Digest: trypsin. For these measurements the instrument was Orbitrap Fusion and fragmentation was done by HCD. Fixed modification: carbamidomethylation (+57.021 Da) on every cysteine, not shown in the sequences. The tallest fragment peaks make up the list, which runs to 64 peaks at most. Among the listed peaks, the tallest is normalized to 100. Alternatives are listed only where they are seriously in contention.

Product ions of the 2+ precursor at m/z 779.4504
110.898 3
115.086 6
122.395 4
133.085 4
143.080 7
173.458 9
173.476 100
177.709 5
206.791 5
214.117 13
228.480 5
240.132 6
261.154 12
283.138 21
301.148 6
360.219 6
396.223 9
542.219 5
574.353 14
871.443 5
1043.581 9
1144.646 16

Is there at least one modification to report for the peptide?
Yes. Modification(s): carbamylation on the N-terminus.

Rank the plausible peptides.
(carb)-VASITEQVLTLVNK (0.85)

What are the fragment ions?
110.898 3 unassigned
115.086 6 a1
122.395 4 unassigned
133.085 4 unassigned
143.080 7 b1
173.458 9 unassigned
173.476 100 unassigned
177.709 5 unassigned
206.791 5 unassigned
214.117 13 b2
228.480 5 unassigned
240.132 6 unassigned
261.154 12 y2
283.138 21 b3-H2O
301.148 6 b3
360.219 6 y3
396.223 9 b4-H2O
542.219 5 unassigned
574.353 14 y5
871.443 5 b8
1043.581 9 unassigned
1144.646 16 y10